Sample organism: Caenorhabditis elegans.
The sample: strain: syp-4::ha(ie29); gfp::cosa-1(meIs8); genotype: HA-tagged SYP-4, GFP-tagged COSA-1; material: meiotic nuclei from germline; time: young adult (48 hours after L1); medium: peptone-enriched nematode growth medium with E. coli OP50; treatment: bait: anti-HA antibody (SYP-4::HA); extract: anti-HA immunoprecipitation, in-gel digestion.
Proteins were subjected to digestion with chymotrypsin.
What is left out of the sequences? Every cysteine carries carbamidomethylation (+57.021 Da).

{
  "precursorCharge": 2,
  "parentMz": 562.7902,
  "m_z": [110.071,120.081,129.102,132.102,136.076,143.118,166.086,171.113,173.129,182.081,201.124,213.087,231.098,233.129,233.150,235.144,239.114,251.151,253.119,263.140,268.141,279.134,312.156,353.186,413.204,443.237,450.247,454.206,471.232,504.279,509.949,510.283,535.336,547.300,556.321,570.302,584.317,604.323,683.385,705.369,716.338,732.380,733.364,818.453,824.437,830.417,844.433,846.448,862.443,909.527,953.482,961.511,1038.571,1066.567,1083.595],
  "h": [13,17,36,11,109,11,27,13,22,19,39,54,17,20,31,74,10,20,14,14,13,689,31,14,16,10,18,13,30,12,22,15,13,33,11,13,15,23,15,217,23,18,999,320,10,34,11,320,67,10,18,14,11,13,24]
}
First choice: YVQRGEIPY - 0.99
Modifications: none | Chemical formula: C52H77N13O15 | Calculated monoisotopic mass: 1123.5662 Da | Precursor error: -0.3 ppm | Explained intensity: 80% | Bonds covered: 7 of 8 | From protein: Acetyl-CoA acetyltransferase homolog, mitochondrial (kat-1, Q22100) | Location: 144-152 | Organism: Caenorhabditis elegans | Measured neutral mass: 1123.566 Da
Ion assignments: 182.081 = y1, 279.134 = y2, 862.443 = y7, 961.511 = y8, 263.140 = b2, 547.300 = b4, 604.323 = b5, 733.364 = b6, 846.448 = b7, 844.433 = y7-18, 716.338 = b6-17, 235.144 = a2, 705.369 = a6, 818.453 = a7, 471.232 = int QRGE, 136.076 = immonium Y